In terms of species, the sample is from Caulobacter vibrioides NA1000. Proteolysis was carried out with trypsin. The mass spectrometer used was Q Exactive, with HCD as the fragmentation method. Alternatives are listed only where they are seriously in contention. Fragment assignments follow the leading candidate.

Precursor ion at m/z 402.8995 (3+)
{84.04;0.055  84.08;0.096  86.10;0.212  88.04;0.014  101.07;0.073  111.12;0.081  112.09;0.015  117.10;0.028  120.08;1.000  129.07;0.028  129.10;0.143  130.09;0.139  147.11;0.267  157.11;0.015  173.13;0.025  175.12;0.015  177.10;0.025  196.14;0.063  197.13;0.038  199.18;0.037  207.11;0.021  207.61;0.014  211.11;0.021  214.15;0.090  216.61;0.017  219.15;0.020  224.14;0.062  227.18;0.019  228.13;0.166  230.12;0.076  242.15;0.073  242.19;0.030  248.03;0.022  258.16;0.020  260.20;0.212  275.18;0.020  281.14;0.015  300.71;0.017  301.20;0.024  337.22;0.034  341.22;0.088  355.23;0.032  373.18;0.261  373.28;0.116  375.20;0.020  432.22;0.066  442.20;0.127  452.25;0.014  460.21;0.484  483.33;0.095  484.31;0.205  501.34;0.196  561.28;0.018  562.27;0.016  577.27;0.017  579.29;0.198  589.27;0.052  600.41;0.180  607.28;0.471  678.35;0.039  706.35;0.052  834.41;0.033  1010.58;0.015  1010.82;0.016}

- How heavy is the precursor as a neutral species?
  Applying (m/z − 1.00728) × 3 yields 1205.677 Da.

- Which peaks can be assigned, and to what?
  imm(Q-NH3) 84.04 | imm(K-NH3) 84.08 | imm(L/I) 86.10 | imm(D) 88.04 | imm(Q) 101.07 | imm(R-NH3) 112.09 | imm(F) 120.08 | y1-H2O 129.10 | y1-NH3 130.09 | y1 147.11 | int(IL-CO) 199.18 | int(QI-CO) 214.15 | int(IL) 227.18 | int(VQ) 228.13 | int(QI) 242.15 | b2 258.16 | y2 260.20 | y5++ 300.71 | int(VQI) 341.22 | int(QIL) 355.23 | b3 373.18 | y3 373.28 | a4 432.22 | b4-H2O 442.20 | b4 460.21 | y4-H2O 483.33 | y4-NH3 484.31 | y4 501.34 | a5 579.29 | b5-H2O 589.27 | y5 600.41 | b5 607.28 | b6 706.35 | b7 834.41

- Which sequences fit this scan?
  RTDSFVQILK (prob. 99%)

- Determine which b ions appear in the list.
  b2, b3, b4, b5, b6 and b7.

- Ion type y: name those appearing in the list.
  y1, y2, y3, y4 and y5.